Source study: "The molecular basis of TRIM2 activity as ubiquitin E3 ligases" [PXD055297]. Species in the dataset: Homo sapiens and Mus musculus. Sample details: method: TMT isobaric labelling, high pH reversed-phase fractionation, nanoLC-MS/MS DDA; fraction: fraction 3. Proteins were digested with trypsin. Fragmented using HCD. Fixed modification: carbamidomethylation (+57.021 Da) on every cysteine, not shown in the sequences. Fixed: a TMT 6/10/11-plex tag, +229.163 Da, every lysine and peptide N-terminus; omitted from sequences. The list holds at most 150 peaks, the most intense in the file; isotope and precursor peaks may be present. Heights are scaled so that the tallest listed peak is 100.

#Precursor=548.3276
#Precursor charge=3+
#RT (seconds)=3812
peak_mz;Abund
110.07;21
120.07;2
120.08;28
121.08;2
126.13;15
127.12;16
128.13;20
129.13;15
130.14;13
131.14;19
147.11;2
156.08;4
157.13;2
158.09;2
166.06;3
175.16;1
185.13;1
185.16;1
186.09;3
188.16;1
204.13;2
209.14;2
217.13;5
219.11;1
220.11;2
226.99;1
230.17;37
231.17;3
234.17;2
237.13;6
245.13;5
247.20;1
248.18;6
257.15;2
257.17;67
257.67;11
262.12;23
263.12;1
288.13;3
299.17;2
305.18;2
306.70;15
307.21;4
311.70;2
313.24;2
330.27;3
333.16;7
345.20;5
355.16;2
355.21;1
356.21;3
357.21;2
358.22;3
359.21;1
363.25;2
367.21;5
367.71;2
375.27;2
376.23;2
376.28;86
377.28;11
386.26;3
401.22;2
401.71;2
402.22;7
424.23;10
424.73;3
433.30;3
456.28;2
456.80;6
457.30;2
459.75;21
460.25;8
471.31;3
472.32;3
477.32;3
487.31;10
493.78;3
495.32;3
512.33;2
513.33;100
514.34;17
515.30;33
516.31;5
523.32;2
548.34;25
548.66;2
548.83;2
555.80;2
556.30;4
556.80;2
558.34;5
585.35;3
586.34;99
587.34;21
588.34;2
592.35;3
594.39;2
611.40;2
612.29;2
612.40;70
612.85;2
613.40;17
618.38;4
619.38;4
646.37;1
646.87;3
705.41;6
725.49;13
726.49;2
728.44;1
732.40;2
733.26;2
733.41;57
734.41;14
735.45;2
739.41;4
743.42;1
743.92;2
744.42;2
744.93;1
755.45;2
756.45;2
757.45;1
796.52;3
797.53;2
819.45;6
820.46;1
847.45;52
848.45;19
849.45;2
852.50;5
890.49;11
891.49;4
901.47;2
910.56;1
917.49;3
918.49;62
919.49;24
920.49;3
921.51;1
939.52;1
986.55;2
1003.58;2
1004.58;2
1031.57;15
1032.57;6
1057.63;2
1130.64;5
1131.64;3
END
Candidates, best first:
1) DGLAFNAIVHK	99%
Calculated mass: 1641.9608 Da; Share of listed intensity explained: 82%; Cleavages seen: 10 of 10; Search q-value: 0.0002; Residues whose order the peaks leave open: none
Ion assignments: 110.07 -> immonium H | 120.08 -> immonium F | 121.08 -> immonium F M+1 | 126.13 -> reporter | 127.12 -> reporter | 128.13 -> reporter | 129.13 -> reporter | 130.14 -> reporter | 131.14 -> reporter | 157.13 -> int(LA-CO) | 158.09 -> int(NA-CO) | 185.13 -> int(LA) | 186.09 -> int(NA) | 209.14 -> int(VH-CO) | 219.11 -> int(AF) | 230.17 -> tag ion | 231.17 -> tag ion M+1 | 237.13 -> int(VH) | 257.17 -> y2++ | 257.67 -> y2++ M+1 | 262.12 -> int(FN) | 263.12 -> int(FN) M+1 | 299.17 -> int(NAI) | 306.70 -> y3++ | 307.21 -> y3++ M+1 | 333.16 -> int(AFN) | 345.20 -> b1 | 363.25 -> y4++ | 376.28 -> y1 | 377.28 -> y1 M+1 | 402.22 -> b2 | 487.31 -> a3 | 495.32 -> y2-H2O | 513.33 -> y2 | 514.34 -> y2 M+1 | 515.30 -> b3 | 516.31 -> b3 M+1 | 558.34 -> a4 | 586.34 -> b4 | 587.34 -> b4 M+1 | 594.39 -> y3-H2O | 612.40 -> y3 | 613.40 -> y3 M+1 | 705.41 -> a5 | 725.49 -> y4 | 726.49 -> y4 M+1 | 733.41 -> b5 | 734.41 -> b5 M+1 | 796.52 -> y5 | 797.53 -> y5 M+1 | 819.45 -> a6 | 820.46 -> a6 M+1 | 847.45 -> b6 | 848.45 -> b6 M+1 | 849.45 -> b6 M+2 | 890.49 -> a7 | 891.49 -> a7 M+1 | 910.56 -> y6 | 918.49 -> b7 | 919.49 -> b7 M+1 | 920.49 -> b7 M+2 | 1003.58 -> a8 | 1004.58 -> a8 M+1 | 1031.57 -> b8 | 1032.57 -> b8 M+1 | 1057.63 -> y7 | 1130.64 -> b9 | 1131.64 -> b9 M+1